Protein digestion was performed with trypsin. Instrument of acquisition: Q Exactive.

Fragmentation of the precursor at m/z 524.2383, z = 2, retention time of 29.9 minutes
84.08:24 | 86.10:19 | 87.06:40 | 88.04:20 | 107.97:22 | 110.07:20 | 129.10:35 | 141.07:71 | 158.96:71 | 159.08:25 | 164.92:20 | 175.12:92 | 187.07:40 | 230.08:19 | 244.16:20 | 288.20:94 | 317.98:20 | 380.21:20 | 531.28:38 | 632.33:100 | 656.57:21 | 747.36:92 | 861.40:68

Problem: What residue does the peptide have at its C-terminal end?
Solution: Arginine, R.

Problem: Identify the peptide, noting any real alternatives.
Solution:
- ADNDTNEIR 99%

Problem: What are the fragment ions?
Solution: 86.10 immonium L/I | 87.06 immonium N | 88.04 immonium D | 159.08 a2+ | 175.12 y1+ | 187.07 b2+ | 288.20 y2+ | 531.28 y4+ | 632.33 y5+ | 747.36 y6+ | 861.40 y7+

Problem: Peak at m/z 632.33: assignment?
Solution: m/z 632.33 is y5+: the last 5 residues (TNEIR), charge 1+.

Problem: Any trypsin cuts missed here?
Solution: No missed cleavages.

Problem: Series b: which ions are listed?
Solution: b2.

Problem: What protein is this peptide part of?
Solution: Negative regulator of sporulation MDS3 (MDS3, P53094), residues 136 to 144.